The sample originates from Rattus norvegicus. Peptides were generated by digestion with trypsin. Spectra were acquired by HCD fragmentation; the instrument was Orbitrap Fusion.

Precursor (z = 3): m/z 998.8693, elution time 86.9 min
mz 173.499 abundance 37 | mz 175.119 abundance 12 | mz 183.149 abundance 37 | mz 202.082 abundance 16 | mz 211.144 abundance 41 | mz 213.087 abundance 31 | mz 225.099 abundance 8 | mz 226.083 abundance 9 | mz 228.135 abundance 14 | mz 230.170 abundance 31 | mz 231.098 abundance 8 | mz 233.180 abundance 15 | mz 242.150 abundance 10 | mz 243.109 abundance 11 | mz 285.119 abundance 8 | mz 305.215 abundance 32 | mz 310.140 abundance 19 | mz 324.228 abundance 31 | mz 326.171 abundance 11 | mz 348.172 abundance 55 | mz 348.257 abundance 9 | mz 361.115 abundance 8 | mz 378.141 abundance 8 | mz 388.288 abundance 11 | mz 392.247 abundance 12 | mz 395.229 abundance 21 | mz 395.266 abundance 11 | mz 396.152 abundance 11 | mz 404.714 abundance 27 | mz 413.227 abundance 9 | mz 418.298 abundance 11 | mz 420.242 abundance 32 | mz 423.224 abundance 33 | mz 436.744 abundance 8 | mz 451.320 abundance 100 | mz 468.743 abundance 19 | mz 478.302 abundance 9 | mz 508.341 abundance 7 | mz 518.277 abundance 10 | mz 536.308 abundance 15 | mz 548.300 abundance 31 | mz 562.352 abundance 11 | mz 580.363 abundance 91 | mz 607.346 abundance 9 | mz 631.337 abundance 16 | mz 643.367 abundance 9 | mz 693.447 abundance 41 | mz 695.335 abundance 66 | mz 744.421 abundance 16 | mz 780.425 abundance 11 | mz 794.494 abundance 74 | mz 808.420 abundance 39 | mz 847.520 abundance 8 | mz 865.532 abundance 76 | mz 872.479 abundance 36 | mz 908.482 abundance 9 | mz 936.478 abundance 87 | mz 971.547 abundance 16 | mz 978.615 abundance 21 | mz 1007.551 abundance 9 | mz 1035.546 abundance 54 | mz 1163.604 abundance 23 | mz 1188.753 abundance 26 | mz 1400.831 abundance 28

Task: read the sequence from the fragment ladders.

The precursor m/z of 998.8693 at charge 3+ translates to a neutral mass of 2993.586 Da.

The y-ion series, read from the C-terminus, with a start of 19.018 (water plus a proton):
y1 451.320: +432.302 = K(+304.21)
y2 580.363: +129.043 = E
y3 693.447: +113.084 = L/I
y4 794.494: +101.047 = T
y5 865.532: +71.038 = A
y6 978.615: +113.083 = L/I
y8 1188.753: +210.138 = maybe L/I + P; order not shown
y10 1400.831: +212.078 = maybe D + P; order not shown
Difference between MH+ and the last y ion: 1593.76 = a stretch that the mass alone does not identify

The b series is read from the N-terminus and starts from a proton (1.007):
b1 420.242: +419.235 = D with the terminal +304.21
b2 548.300: +128.058 = Q
b3 695.335: +147.035 = M(+15.99)
b4 808.420: +113.085 = L/I
b5 936.478: +128.058 = Q
b6 1035.546: +99.068 = V
b7 1163.604: +128.058 = Q

Between the cleavages of b 1163.604 and y 1400.831, by the precursor mass: 431.17 = a stretch that the mass alone does not identify

What the steps support is (tmtpro)-DQM(ox)LQVQ(431.17 Da)(212.078 Da)(210.138 Da)LATLEK(tmtpro); they leave the rest open. Mass does not tell L from I, so L stands for either.

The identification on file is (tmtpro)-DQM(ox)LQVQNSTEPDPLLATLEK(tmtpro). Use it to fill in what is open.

Gap 431.17 -> NSTE (431.165)
Gap 212.078 -> PD (212.080)
Gap 210.138 -> PL (210.137)
Its calculated mass is 2993.588 Da, and the precursor gives 2993.586.

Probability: 99%
Fragment annotation: 183.149 -> internal PL-CO; 202.082 -> internal NS; 211.144 -> internal PL; 213.087 -> internal PD; 228.135 -> internal QV; 231.098 -> internal TE; 242.150 -> internal LQ; 243.109 -> internal QN; 305.215 -> whole tag; 310.140 -> internal PDP; 324.228 -> internal PLL; 326.171 -> internal DPL; 392.247 -> a1; 395.266 -> internal PLLA; 420.242 -> b1; 423.224 -> internal PDPL; 451.320 -> y1; 536.308 -> internal PDPLL; 548.300 -> b2; 562.352 -> y2-H2O; 580.363 -> y2; 607.346 -> internal PDPLLA; 631.337 -> b3-CH4SO; 693.447 -> y3; 695.335 -> b3; 744.421 -> b4-CH4SO; 780.425 -> a4; 794.494 -> y4; 808.420 -> b4; 847.520 -> y5-H2O; 865.532 -> y5; 872.479 -> b5-CH4SO; 908.482 -> a5; 936.478 -> b5; 971.547 -> b6-CH4SO; 978.615 -> y6; 1007.551 -> a6; 1035.546 -> b6; 1163.604 -> b7; 1188.753 -> y8; 1400.831 -> y10